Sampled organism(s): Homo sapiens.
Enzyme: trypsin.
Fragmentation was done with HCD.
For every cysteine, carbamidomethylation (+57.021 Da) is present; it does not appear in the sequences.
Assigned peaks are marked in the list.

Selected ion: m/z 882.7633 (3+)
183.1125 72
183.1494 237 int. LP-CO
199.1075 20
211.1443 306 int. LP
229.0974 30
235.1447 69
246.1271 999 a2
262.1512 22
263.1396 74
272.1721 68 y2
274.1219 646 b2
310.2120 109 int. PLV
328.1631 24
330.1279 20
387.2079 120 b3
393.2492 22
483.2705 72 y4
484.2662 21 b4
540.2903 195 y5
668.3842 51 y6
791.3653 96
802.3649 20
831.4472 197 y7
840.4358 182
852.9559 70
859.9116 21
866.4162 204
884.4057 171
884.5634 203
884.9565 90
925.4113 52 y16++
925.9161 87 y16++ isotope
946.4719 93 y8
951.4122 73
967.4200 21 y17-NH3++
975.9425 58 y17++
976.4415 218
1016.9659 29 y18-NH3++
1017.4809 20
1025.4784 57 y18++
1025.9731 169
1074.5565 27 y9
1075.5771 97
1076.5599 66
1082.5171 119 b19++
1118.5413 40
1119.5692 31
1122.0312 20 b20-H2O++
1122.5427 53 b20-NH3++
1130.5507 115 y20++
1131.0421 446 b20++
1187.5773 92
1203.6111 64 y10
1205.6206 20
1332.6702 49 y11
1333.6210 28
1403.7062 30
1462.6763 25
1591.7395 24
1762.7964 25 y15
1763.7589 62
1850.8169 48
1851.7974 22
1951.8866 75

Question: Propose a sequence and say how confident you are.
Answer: CILPLVTSGDEEEEKDYKGPNPR
Conf.: 99%